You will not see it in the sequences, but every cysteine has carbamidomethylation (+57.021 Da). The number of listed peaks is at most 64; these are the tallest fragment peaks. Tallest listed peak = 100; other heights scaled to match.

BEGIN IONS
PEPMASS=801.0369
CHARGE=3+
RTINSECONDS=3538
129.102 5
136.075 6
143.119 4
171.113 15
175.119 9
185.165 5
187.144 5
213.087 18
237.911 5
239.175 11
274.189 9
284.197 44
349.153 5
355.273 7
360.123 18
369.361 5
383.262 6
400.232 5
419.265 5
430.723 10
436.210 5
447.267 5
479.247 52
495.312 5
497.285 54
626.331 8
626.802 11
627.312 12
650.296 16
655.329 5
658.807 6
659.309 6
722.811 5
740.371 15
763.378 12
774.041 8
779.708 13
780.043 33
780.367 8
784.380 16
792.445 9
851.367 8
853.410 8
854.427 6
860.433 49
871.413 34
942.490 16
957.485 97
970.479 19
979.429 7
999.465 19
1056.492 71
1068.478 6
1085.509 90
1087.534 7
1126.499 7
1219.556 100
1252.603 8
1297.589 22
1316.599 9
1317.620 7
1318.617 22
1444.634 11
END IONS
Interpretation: AGRPLCESVDPDM(+15.99)PPLSCEVR
Reliability: confident
Modified residues: oxidation on M13
Mass error: +0.7 ppm
Matched intensity: 64%
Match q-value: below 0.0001
From protein: Tsp1 domain TSP12 (Precursor),related protein (TGME49_279420, S8G720)
Protein positions: 506-526
Organism: Toxoplasma gondii
Observed mass: 2400.089 Da
Order not shown by the fragments: A1-L5, S17-E19
Fragment assignments:
175.119 → y1
274.189 → y2
650.296 → y5
763.378 → y6
860.433 → y7
430.723 → y7++
957.485 → y8
479.247 → y8++
1219.556 → y10
1316.599 → y11
658.807 → y11++
495.312 → b5
655.329 → b6
784.380 → b7
871.413 → b8
436.210 → b8++
970.479 → b9
1085.509 → b10
1297.589 → b12
1444.634 → b13
722.811 → b13++
1252.603 → y11-CH4SO
626.802 → y11-CH4SO++
853.410 → b8-H2O
1068.478 → b10-NH3
942.490 → a9
779.708 → precursor-CH4SO+++
213.087 → DP internal
360.123 → PDM(+15.99) internal
659.309 → y11++ iso1
780.043 → precursor-CH4SO+++ iso1

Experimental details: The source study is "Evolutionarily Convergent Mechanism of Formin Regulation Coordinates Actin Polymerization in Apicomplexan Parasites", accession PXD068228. Organism: Toxoplasma gondii ME49. Sample conditions: strain: ME49; extract: in-gel tryptic digest. The protease used was trypsin. Mass spectrometer used: Orbitrap Eclipse.